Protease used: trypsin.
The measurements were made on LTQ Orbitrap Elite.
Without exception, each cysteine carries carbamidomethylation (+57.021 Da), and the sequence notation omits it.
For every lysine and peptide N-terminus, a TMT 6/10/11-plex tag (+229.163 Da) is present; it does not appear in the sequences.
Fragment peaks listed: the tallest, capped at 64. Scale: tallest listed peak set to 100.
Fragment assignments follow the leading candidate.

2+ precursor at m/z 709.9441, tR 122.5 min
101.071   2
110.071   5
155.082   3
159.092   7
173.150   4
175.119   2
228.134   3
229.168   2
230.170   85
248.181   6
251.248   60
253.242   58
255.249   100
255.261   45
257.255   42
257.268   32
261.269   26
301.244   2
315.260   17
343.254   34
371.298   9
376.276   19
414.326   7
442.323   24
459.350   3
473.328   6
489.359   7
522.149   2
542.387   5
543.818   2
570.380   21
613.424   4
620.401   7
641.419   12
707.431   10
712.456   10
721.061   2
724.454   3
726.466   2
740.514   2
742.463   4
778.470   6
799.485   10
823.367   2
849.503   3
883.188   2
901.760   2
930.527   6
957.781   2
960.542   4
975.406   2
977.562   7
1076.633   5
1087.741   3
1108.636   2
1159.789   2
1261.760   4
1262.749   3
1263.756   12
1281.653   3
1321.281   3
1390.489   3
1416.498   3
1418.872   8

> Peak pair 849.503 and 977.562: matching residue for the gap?
Gap of 128.059 observed, consistent with residue mass 128.059 for glutamine (Q).

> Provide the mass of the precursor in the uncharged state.
Taking the proton mass 1.00728 off the m/z and then multiplying by 2 gives 1417.874 Da.

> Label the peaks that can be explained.
imm(Q) 101.071; tag ion 230.170; a1 315.260; b1 343.254; y1 376.276; a2 414.326; b2 442.323; y2 489.359; a3 542.387; b3 570.380; a4 613.424; y3 620.401; b4 641.419; y4 707.431; b5 712.456; y5 778.470; b6 799.485; y6 849.503; b7 930.527; y7-NH3 960.542; y7 977.562; y8 1076.633; parent 1418.872

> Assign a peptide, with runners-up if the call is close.
LVQAASMLK [0.99]

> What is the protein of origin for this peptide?
Vinculin (A0A3Q2EI91), residues 88 to 96.

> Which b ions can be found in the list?
b1, b2, b3, b4, b5, b6 and b7.

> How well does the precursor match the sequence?
m/z calculated: 709.9439. Resulting error: +0.3 ppm.